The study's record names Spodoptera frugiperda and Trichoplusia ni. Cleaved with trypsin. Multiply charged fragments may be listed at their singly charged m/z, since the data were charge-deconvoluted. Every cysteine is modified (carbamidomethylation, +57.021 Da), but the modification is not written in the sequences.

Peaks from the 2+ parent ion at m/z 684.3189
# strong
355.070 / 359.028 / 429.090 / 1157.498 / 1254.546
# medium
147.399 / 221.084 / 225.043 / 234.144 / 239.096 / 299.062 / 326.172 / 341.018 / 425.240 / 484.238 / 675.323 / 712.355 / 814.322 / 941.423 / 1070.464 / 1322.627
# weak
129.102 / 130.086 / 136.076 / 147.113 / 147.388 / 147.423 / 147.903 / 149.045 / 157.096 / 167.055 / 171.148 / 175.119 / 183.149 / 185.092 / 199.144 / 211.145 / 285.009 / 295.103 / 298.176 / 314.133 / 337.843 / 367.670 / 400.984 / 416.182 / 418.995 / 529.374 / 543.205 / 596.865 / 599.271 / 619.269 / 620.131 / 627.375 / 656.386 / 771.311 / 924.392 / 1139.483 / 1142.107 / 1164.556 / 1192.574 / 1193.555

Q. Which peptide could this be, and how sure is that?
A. LPSENDLDSYSK (confident, 99%)

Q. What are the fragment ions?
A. y11 (1254.546); y10 (1157.498); y8 (941.423); y9 (1070.464); y4 (484.238); y2 (234.144); precursor-H2O^2 (675.323); y6 (712.355); a2 (183.149); y1 (147.113); y5 (599.271); b2 (211.145); y10-H2O (1139.483); int. PSEND (543.205); y1-H2O (129.102); y8-NH3 (924.392); y11-NH3^2 (619.269); imm. Y (136.076); y1-NH3 (130.086); b3 (298.176); int. PSE (314.133)

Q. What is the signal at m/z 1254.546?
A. m/z 1254.546, ion y11, the last 11 residues (PSENDLDSYSK), charge 1+.

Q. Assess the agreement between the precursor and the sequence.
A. Calculation gives m/z 684.3199, hence an error of -1.5 ppm.